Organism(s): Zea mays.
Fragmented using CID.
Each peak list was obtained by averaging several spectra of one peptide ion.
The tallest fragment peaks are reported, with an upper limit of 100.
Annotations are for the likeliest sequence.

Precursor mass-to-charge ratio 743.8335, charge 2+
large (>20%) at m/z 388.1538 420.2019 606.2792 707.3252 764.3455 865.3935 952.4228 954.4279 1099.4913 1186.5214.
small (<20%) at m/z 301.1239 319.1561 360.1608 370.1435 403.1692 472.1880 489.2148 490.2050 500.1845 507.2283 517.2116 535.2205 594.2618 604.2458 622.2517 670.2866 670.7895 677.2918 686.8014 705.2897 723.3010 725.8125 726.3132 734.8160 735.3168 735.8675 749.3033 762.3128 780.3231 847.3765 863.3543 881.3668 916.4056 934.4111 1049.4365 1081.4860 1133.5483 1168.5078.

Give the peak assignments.
y3 +N(deam)GK 319.1561; y4 +T 420.2019; y5 +W 606.2792; y6 +T 707.3252; y7 +G 764.3455; y8 +T 865.3935; y9 +S 952.4228; y10 +F 1099.4913; y11 +S 1186.5214; y12^2 +W 686.8014; b3 +GGW 301.1239; b4 +S 388.1538; b5 +F 535.2205; b6 +S 622.2517; b7 +T 723.3010; b8 +G 780.3231; b9 +T 881.3668; y8-H2O 847.3765; y9-H2O 934.4111; y10-H2O 1081.4860; b4-H2O 370.1435; b5-H2O 517.2116; b6-H2O 604.2458; b7-H2O 705.2897; b8-H2O 762.3128; b9-H2O 863.3543; b10-H2O 1049.4365; a4 360.1608; a5 507.2283; a6 594.2618; prec-H2O^2 734.8160; prec-NH3^2 735.3168

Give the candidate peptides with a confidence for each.
  GGWSFSTGTWTN(deam)GK (high, 99%)

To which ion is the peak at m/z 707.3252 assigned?
The ion y6 gives the peak at m/z 707.3252; it corresponds to the last 6 residues (TWTNGK), charge 1+.